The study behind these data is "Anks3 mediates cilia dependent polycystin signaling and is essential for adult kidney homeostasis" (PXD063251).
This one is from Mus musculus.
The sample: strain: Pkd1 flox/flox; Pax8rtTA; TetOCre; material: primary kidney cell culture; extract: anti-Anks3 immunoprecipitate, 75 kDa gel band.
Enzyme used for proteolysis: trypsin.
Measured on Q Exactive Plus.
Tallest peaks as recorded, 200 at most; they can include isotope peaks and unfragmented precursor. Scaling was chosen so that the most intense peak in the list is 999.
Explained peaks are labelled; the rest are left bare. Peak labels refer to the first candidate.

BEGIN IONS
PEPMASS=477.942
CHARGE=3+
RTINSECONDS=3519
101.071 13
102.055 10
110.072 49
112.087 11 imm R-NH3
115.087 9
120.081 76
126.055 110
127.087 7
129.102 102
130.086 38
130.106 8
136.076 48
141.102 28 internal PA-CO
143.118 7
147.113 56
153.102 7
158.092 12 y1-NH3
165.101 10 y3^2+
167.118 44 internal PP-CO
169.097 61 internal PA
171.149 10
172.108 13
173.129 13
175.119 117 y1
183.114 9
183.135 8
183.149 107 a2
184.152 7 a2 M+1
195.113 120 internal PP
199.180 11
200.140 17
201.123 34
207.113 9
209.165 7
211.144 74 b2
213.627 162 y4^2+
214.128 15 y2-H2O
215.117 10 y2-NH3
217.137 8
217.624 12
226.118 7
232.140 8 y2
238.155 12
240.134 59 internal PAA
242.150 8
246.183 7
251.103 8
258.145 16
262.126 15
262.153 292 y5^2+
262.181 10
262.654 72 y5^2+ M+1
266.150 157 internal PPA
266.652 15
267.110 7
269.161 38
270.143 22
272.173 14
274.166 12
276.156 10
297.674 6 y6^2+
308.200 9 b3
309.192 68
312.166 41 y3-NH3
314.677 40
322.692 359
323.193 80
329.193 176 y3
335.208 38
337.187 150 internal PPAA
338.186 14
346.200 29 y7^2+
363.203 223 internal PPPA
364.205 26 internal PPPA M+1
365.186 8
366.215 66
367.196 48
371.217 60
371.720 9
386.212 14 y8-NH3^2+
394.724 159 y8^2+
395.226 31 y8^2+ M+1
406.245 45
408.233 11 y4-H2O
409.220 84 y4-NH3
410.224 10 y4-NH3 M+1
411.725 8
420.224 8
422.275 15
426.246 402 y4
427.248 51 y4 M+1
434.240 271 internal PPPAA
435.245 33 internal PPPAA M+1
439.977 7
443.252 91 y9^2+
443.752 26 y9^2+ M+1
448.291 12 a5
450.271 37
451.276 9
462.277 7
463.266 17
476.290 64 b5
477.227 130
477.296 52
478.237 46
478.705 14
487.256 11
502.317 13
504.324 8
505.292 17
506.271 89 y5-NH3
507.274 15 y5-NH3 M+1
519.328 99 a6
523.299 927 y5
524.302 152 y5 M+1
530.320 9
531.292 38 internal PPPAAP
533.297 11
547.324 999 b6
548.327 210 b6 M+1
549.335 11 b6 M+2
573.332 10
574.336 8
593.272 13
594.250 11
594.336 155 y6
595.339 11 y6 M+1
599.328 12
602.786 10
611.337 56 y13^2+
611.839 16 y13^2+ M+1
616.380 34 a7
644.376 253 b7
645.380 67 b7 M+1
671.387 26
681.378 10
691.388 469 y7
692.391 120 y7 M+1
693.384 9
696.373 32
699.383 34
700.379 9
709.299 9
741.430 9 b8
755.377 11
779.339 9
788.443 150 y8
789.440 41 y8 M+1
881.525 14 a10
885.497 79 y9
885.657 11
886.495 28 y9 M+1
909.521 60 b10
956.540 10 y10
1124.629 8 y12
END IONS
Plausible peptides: {"LPPPAAPPPAPPPGR": 0.99}
Molecular formula: C68H106N18O16 | Calculated mass: 1430.8034 Da | Intensity explained: 76% | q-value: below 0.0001 | Protein: FMR1 autosomal homolog 2 (Fxr2, A0A991EKZ2) | Position in protein: 35-49 | Protein's organism: Mus musculus | Observed mass: 1430.804 Da